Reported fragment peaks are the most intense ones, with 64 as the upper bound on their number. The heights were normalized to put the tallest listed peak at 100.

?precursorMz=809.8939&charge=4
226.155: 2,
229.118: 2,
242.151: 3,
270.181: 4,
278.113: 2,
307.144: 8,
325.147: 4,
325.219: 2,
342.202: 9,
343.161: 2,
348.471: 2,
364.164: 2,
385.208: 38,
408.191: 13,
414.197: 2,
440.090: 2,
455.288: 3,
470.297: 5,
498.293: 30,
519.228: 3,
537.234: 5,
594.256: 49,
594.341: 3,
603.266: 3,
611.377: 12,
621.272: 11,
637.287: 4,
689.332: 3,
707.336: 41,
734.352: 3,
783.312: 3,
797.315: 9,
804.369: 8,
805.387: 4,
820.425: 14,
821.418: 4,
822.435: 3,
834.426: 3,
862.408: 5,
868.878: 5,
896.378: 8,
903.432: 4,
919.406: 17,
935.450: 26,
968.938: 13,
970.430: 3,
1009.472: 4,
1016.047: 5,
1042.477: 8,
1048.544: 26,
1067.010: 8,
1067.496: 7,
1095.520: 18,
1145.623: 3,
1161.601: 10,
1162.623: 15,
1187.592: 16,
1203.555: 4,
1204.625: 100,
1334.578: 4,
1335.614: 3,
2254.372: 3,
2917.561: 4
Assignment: ALPASSFMLQGPVVTESSVMGHLVC(cam)C(cam)LC(cam)GK isolated at M+1 (probable)
Elemental formula: C138H227N37O42S5
Monoisotopic mass: 3234.5368 Da
Intensity explained: 19%
Species: Homo sapiens
Precursor neutral mass: 3235.546 Da (M+1 peak)
Stretches of unproven order: A1-M8, L9-Q10, P12-V13, S17-V19, G21-H22, C26-L27, C28-K30
Ions assigned:
ion	m/z
y20++	1095.520
y16++	919.406
y17++	968.938
b23-H2O++	1161.601
y6+	797.315
y19++	1067.010
y7+	896.378
y14++	804.369
y15++	868.878
b8+	805.387
y10+	1203.555
y11+	1334.578
y8+	1009.472
y5+	637.287
y3+	364.164

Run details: The specimen is from Homo sapiens. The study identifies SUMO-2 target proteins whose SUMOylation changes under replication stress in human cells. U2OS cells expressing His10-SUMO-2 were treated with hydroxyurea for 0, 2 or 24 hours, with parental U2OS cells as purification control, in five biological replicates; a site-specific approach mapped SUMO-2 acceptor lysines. Digestion: trypsin. Fragmented using HCD.